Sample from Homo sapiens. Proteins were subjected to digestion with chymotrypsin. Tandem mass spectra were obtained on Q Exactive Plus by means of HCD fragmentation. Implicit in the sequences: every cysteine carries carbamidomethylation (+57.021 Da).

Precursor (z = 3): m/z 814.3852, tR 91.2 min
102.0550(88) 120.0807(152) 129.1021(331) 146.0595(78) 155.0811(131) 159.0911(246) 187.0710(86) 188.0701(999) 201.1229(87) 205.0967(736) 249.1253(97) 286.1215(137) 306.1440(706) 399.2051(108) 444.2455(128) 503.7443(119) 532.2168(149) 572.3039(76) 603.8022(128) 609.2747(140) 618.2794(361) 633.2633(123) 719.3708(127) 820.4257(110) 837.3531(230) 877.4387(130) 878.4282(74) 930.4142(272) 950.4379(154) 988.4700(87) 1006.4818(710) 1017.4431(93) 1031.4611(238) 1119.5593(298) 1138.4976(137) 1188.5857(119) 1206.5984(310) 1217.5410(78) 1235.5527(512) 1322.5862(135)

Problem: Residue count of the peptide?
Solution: Its length is 23 residues.

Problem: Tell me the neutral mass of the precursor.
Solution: Subtract 1.00728 from the m/z and multiply the result by 3: 2440.134 Da.

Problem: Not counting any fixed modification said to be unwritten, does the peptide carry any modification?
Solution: Yes. The peptide carries the following: deamidation on N4.

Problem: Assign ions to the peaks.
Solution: y1 +W = 205.0967, y2 +T = 306.1440, y7 = 837.3531, y8 +I = 950.4379, y10 +GM = 1138.4976, y11 +P = 1235.5527, y11++ = 618.2794, y12 +S = 1322.5862, b4 = 444.2455, b6 +GA = 572.3039, b7 +F = 719.3708, b8 +T = 820.4257, b9 +G = 877.4387, b10 +E = 1006.4818, b10++ = 503.7443, b11 +I = 1119.5593, b12 +S = 1206.5984, b12++ = 603.8022, y11-H2O = 1217.5410, y11-H2O++ = 609.2747, b10-H2O = 988.4700, b12-H2O = 1188.5857, internal PG = 155.0811, internal GE = 187.0710, internal VT = 201.1229, internal PGM = 286.1215, internal PGMI = 399.2051, immonium E = 102.0550, immonium F = 120.0807, immonium W = 159.0911

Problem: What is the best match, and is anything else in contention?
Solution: KVTN[+0.9840]GAFTGEISPGMIKDCGATW [probable]

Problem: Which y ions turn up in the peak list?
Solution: y1, y2, y7, y8, y10, y11 and y12.

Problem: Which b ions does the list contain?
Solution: b4, b6, b7, b8, b9, b10, b11 and b12.

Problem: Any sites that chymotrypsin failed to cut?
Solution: It contains 1, located after F7.